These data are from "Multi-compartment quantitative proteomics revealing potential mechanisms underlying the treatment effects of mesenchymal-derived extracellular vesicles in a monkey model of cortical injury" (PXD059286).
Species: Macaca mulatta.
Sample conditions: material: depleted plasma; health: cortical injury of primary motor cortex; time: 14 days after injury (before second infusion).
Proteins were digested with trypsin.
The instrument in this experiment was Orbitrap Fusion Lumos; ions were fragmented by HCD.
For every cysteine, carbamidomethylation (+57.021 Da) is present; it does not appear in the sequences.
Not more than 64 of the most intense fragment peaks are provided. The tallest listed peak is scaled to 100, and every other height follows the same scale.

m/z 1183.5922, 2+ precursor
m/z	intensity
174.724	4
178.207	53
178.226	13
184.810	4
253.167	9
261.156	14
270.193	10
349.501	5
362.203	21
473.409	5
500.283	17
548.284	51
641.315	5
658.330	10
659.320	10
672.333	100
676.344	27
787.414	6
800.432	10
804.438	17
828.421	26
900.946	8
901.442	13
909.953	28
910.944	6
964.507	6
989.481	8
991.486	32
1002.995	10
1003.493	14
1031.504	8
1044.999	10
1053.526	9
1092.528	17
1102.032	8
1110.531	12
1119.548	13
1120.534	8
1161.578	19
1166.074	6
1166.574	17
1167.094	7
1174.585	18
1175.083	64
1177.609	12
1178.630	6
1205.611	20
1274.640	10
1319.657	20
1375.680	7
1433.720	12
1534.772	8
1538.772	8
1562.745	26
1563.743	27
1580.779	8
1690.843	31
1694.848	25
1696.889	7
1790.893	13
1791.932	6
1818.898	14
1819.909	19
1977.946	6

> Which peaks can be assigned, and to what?
261.156	y_2 +NK
362.203	y_3 +T
548.284	y_4 +W
676.344	y_5 +Q
804.438	y_6 +K
1161.578	y_9 +NNE
1274.640	y_10 +L
1538.772	y_12 +YT
1694.848	y_14 +GV
270.193	b_2 +LR
500.283	b_4 +TE
672.333	b_6 +GD
828.421	b_8 +GV
991.486	b_9 +Y
1092.528	b_10 +T
1205.611	b_11 +L
1319.657	b_12 +N
1433.720	b_13 +N
1562.745	b_14 +E
1690.843	b_15 +K
1818.898	b_16 +Q
909.953	b_16²⁺
1002.995	b_17²⁺ +W
1053.526	b_18²⁺ +T
1110.531	b_19²⁺ +N
658.330	y_5-H2O
659.320	y_5-NH3
787.414	y_6-NH3
1977.946	y_17-H2O
989.481	y_17-H2O²⁺
253.167	b_2-NH3
900.946	b_16-H2O²⁺
901.442	b_16-NH3²⁺
1044.999	b_18-NH3²⁺
1102.032	b_19-NH3²⁺
800.432	a_8
1790.893	a_16
1174.585	precursor-H2O²⁺
1175.083	precursor-NH3²⁺
1003.493	b_17²⁺+i
1563.743	b_14+i
1819.909	b_16+i

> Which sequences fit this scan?
LRTEGDGVYTLNNEKQWTNK
Estimated confidence: 0.99
Close rivals: none

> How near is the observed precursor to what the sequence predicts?
The expected m/z is 1183.5904, making the error +1.5 ppm.